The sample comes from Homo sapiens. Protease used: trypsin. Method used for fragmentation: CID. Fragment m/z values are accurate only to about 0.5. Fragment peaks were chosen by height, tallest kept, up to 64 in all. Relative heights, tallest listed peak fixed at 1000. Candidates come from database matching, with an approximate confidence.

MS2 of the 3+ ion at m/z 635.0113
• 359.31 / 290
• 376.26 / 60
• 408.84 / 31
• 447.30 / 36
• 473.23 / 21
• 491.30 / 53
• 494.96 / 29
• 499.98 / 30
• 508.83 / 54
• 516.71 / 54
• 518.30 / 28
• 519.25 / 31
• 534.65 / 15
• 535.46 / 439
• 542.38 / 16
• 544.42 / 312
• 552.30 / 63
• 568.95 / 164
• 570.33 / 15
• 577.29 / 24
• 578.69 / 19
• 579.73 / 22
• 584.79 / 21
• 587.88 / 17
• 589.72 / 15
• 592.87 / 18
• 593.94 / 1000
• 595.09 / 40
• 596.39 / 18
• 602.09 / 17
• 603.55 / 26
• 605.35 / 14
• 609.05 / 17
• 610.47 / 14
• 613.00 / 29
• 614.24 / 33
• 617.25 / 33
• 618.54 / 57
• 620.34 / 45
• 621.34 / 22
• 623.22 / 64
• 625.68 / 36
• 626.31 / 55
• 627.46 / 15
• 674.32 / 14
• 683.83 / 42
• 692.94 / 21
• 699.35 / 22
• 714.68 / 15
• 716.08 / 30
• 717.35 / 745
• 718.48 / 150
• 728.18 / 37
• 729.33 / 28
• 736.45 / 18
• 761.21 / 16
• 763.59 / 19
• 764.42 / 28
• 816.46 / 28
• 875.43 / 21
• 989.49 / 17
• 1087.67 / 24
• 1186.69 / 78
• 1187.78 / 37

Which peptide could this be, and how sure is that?
[TMT6plex]-TPDSVWTAVPEDK[TMT6plex], near certain, 99%

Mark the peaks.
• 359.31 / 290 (y4(2+) or y1-NH3)
• 376.26 / 60 (y1)
• 408.84 / 31 (y5(2+))
• 447.30 / 36 (n/a)
• 473.23 / 21 (n/a)
• 491.30 / 53 (y2)
• 494.96 / 29 (y7(2+))
• 499.98 / 30 (n/a)
• 508.83 / 54 (b7(2+))
• 516.71 / 54 (n/a)
• 518.30 / 28 (n/a)
• 519.25 / 31 (n/a)
• 534.65 / 15 (n/a)
• 535.46 / 439 (b8-H2O(2+))
• 542.38 / 16 (n/a)
• 544.42 / 312 (b8(2+))
• 552.30 / 63 (n/a)
• 568.95 / 164 (n/a)
• 570.33 / 15 (n/a)
• 577.29 / 24 (n/a)
• 578.69 / 19 (n/a)
• 579.73 / 22 (n/a)
• 584.79 / 21 (b9-H2O(2+))
• 587.88 / 17 (n/a)
• 589.72 / 15 (n/a)
• 592.87 / 18 (n/a)
• 593.94 / 1000 (b9(2+))
• 595.09 / 40 (n/a)
• 596.39 / 18 (n/a)
• 602.09 / 17 (n/a)
• 603.55 / 26 (n/a)
• 605.35 / 14 (n/a)
• 609.05 / 17 (n/a)
• 610.47 / 14 (n/a)
• 613.00 / 29 (n/a)
• 614.24 / 33 (n/a)
• 617.25 / 33 (n/a)
• 618.54 / 57 (n/a)
• 620.34 / 45 (y3)
• 621.34 / 22 (y3 M+1)
• 623.22 / 64 (n/a)
• 625.68 / 36 (n/a)
• 626.31 / 55 (n/a)
• 627.46 / 15 (n/a)
• 674.32 / 14 (n/a)
• 683.83 / 42 (n/a)
• 692.94 / 21 (n/a)
• 699.35 / 22 (y4-H2O)
• 714.68 / 15 (n/a)
• 716.08 / 30 (n/a)
• 717.35 / 745 (y4)
• 718.48 / 150 (y4 M+1)
• 728.18 / 37 (n/a)
• 729.33 / 28 (n/a)
• 736.45 / 18 (n/a)
• 761.21 / 16 (n/a)
• 763.59 / 19 (n/a)
• 764.42 / 28 (b12(2+))
• 816.46 / 28 (y5)
• 875.43 / 21 (n/a)
• 989.49 / 17 (n/a)
• 1087.67 / 24 (b8)
• 1186.69 / 78 (b9)
• 1187.78 / 37 (b9 M+1)

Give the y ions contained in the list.
y1, y2, y3, y4, y5 and y7.

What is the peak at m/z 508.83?
The peak at m/z 508.83 is assigned to b7(2+), which represents the first 7 residues (TPDSVWT), charge 2+.

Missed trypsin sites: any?
No, none.